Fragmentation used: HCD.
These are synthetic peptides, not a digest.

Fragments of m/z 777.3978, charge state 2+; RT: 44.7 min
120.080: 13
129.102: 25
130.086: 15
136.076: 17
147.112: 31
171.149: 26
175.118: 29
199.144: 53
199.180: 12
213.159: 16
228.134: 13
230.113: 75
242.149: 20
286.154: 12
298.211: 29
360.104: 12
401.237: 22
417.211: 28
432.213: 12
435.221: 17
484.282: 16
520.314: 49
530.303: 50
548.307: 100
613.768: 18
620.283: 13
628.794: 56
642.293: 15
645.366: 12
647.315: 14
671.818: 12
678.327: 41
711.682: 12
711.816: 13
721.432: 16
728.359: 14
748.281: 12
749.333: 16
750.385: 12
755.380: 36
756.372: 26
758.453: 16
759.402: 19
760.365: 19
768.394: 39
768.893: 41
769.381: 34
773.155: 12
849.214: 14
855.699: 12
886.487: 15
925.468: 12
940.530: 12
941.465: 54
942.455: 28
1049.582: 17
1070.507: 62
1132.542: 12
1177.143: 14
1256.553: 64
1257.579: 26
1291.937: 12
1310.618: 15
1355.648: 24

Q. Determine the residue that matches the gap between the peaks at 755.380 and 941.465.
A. Delta = 186.085; match: tryptophan (W) (residue mass 186.079).

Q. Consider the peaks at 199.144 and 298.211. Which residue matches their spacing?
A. The gap amounts to 99.067; the matching residue is valine (V) at residue mass 99.068.

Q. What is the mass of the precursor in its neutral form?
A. The m/z less the proton mass (1.00728), all multiplied by 2, is 1552.781 Da.

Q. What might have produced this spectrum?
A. VVVWEWLNEHSR, 0.99

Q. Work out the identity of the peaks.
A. 171.15 [a2]; 175.12 [y1]; 199.14 [b2]; 298.21 [b3]; 620.28 [y9-17^2+]; 628.79 [y9^2+]; 642.29 [y5]; 678.33 [y10^2+]; 755.38 [y6]; 768.39 [parent-18^2+]; 768.89 [parent-17^2+]; 941.47 [y7]; 1070.51 [y8]; 1355.65 [y10]

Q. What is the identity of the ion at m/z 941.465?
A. The peak at m/z 941.465 belongs to y7, i.e. the last 7 residues (WLNEHSR), charge 1+.